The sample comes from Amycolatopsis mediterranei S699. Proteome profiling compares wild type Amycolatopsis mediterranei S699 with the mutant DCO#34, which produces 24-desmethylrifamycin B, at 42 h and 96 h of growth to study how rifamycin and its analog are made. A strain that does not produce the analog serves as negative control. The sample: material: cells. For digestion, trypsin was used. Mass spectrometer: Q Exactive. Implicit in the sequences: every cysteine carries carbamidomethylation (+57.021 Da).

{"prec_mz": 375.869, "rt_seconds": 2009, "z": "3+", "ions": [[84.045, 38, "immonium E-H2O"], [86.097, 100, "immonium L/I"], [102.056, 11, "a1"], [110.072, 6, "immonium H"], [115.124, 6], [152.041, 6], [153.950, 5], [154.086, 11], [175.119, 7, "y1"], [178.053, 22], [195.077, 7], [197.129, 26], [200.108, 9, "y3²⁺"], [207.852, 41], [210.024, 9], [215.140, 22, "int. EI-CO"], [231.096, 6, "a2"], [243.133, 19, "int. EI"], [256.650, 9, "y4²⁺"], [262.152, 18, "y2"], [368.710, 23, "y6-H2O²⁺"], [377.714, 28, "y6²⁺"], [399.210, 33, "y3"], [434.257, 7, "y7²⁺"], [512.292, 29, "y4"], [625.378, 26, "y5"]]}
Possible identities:
1) EEIELLHSR [high, 99%]
PTMs: none | Formula: C48H80N14O17 | Matched intensity: 74% | Protein match: Fused isobutyryl-CoA mutase (icmF, A0A9R0NUS2) | Order taken from the database: none